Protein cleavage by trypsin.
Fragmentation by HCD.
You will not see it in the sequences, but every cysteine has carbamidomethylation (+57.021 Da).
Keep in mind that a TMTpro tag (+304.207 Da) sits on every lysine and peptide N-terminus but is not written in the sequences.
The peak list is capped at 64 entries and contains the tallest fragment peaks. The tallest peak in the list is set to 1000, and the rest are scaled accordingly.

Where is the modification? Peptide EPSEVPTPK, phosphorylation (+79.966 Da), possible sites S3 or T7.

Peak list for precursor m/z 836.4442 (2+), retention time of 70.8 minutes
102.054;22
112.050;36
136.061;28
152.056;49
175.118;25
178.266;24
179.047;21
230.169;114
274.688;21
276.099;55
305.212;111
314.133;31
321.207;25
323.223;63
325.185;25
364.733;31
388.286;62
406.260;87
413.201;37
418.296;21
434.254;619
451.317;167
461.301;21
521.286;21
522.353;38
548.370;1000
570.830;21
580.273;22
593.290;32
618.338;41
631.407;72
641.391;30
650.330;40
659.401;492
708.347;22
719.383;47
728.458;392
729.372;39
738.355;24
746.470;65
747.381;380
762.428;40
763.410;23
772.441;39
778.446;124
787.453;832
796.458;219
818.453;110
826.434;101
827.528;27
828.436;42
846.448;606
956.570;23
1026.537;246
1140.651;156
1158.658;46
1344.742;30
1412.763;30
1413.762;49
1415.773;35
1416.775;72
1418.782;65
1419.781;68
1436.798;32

The modified residue is T7: EPSEVPT(ph)PK. The ion evidence from b4 at 747.381, y4 at 826.434 and b5 at 846.448 matches a modified T7 and not a modification on S3.

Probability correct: 99%
Ions assigned: 102.054 imm E; 305.212 cleaved tag; 314.133 internal PSE; 364.733 y4-H3PO4^2; 406.260 a1; 413.201 internal PSEV; 434.254 b1; 451.317 y1; 548.370 y2; 570.830 y8-H3PO4^2; 618.338 b3; 631.407 y3-H3PO4; 719.383 a4; 728.458 y4-H3PO4; 729.372 b4-H2O; 747.381 b4; 787.453 precursor-H3PO4^2; 818.453 a5; 826.434 y4; 827.528 y5-H3PO4; 828.436 b5-H2O; 846.448 b5; 956.570 y6-H3PO4; 1026.537 b7-H3PO4; 1140.651 y8-H3PO4